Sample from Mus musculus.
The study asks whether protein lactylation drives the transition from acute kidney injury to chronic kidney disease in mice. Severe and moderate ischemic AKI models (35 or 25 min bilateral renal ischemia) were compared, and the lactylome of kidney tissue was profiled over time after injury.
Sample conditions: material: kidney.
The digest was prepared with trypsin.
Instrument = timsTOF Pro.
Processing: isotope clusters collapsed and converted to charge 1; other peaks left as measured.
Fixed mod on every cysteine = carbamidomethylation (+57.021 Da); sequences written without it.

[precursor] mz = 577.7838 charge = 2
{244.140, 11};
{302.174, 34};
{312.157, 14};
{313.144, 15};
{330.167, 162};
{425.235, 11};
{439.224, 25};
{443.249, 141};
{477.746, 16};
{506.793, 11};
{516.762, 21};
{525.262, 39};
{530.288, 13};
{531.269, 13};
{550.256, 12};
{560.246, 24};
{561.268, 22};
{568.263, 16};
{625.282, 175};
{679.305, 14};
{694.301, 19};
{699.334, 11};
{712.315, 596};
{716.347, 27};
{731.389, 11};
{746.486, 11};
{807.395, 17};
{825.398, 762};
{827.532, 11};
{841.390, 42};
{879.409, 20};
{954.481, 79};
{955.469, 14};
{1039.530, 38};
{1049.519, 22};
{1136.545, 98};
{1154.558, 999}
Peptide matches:
1. DK[hydroxyisobutyryl]LSGEYEK: good, 90%
Modified residues: hydroxyisobutyrylation on K2; Molecular formula: C50H79N11O20; Calculated monoisotopic mass: 1153.5503 Da; Error: +2.4 ppm; Share of listed intensity explained: 87%; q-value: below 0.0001; Source protein: Heat shock 70 kDa protein 4 (Hspa4, Q61316)
Matched peaks:
{244.140, 11} n/a;
{302.174, 34} a2;
{312.157, 14} b2-H2O;
{313.144, 15} y5++;
{330.167, 162} b2;
{425.235, 11} b3-H2O;
{439.224, 25} y3;
{443.249, 141} b3;
{477.746, 16} n/a;
{506.793, 11} n/a;
{516.762, 21} n/a;
{525.262, 39} n/a;
{530.288, 13} b4;
{531.269, 13} n/a;
{550.256, 12} y4-H2O;
{560.246, 24} n/a;
{561.268, 22} n/a;
{568.263, 16} y4;
{625.282, 175} y5;
{679.305, 14} n/a;
{694.301, 19} y6-H2O;
{699.334, 11} n/a;
{712.315, 596} y6;
{716.347, 27} b6;
{731.389, 11} n/a;
{746.486, 11} n/a;
{807.395, 17} y7-H2O;
{825.398, 762} y7;
{827.532, 11} n/a;
{841.390, 42} n/a;
{879.409, 20} b7;
{954.481, 79} n/a;
{955.469, 14} n/a;
{1039.530, 38} y8;
{1049.519, 22} n/a;
{1136.545, 98} n/a;
{1154.558, 999} precursor